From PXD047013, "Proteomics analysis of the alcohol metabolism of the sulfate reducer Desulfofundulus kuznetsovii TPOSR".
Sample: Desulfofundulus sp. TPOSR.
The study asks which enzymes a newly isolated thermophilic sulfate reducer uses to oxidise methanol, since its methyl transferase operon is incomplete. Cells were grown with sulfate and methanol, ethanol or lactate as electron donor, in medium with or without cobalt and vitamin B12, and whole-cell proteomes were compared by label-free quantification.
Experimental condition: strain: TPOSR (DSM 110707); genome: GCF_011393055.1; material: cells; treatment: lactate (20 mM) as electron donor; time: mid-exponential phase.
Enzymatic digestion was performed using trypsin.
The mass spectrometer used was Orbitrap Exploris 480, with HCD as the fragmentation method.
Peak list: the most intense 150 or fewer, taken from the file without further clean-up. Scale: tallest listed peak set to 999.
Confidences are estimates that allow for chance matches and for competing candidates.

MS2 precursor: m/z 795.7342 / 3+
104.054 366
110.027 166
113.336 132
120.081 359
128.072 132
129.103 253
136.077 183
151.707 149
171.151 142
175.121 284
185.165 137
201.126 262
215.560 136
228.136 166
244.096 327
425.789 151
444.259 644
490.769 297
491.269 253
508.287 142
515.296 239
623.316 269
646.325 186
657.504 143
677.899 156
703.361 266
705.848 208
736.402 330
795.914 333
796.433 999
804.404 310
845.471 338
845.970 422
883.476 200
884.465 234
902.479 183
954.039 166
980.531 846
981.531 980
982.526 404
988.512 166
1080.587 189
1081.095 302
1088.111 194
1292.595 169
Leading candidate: FKQGDVEMELDLPFLDYVAR
Conf.: very likely, 90%
Modifications: none
Calculated mass: 2384.1722 Da
Error: +3.6 ppm
Intensity explained: 42%
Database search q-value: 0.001
Neutral mass: 2384.181 Da
Order not shown by the fragments: F1-E7, M8-D11, Y17-A19
Explained peaks: 104.05 -> Imm-M; 120.08 -> Imm-F; 136.08 -> Imm-Y; 175.12 -> y1; 490.77 -> y8^2+; 491.27 -> y8^2+ 13C; 508.29 -> y4; 623.32 -> y5; 736.40 -> y6; 804.40 -> b7; 883.48 -> y7; 980.53 -> y8; 981.53 -> y8 13C; 982.53 -> y8 13C2; 1292.60 -> b11